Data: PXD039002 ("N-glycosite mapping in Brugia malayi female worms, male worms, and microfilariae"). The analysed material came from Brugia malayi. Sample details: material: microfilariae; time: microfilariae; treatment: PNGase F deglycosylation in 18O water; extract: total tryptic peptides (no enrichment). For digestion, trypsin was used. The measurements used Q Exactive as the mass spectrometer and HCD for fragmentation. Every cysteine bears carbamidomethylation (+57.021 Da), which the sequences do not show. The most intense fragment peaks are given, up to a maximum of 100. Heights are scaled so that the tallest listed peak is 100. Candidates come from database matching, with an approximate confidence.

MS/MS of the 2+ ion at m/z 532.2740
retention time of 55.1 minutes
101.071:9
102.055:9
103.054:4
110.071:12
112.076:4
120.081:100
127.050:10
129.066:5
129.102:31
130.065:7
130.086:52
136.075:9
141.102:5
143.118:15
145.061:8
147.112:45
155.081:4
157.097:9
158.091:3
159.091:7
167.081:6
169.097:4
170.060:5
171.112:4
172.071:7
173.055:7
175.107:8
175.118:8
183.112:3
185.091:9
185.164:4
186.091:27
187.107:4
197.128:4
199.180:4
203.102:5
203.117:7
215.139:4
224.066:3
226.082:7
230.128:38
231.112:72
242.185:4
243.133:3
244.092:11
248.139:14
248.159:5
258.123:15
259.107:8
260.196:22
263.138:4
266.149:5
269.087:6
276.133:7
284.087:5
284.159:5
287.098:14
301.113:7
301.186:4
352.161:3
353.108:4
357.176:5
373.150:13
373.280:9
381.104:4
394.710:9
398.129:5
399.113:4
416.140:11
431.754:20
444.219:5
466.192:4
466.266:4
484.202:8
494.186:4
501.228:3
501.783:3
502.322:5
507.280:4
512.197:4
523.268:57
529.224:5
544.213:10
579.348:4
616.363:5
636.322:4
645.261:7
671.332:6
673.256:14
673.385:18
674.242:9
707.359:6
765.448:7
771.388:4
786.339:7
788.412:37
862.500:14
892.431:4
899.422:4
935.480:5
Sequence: QFN[Deamidated]GNELLK (very high, 99%)
Modified residues: deamidation on N3
Formula: C47H74N12O16
Theoretical neutral mass: 1062.5346 Da
Error: -1.1 ppm
Matched intensity: 56%
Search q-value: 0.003
Protein: Bm2762, isoform a (bma-ssb-1, A0A0K0J7C2)
Order taken from the database: none
Peaks accounted for:
- 147.112: y1 +K
- 260.196: y2 +L
- 373.280: y3 +L
- 502.322: y4 +E
- 616.363: y5 +N
- 673.385: y6 +G
- 788.412: y7 +N[Deamidated]
- 394.710: y7^2+
- 935.480: y8 +F
- 276.133: b2 +QF
- 129.102: y1-H2O
- 130.086: y1-NH3
- 242.185: y2-H2O
- 771.388: y7-NH3
- 258.123: b2-H2O
- 259.107: b2-NH3
- 373.150: b3-H2O
- 544.213: b5-H2O
- 673.256: b6-H2O
- 674.242: b6-NH3
- 786.339: b7-H2O
- 899.422: b8-H2O
- 101.071: a1
- 248.139: a2
- 523.268: p-H2O^2+
- 145.061: int(N[Deamidated]G-CO)
- 172.071: int(GN)
- 173.055: int(N[Deamidated]G)
- 215.139: int(EL-CO)
- 226.082: int(NE-H2O)
- 243.133: int(EL)
- 244.092: int(NE)
- 287.098: int(N[Deamidated]GN)
- 301.113: int(GNE)
- 357.176: int(NEL)
- 416.140: int(N[Deamidated]GNE)
- 102.055: imm(E)
- 120.081: imm(F)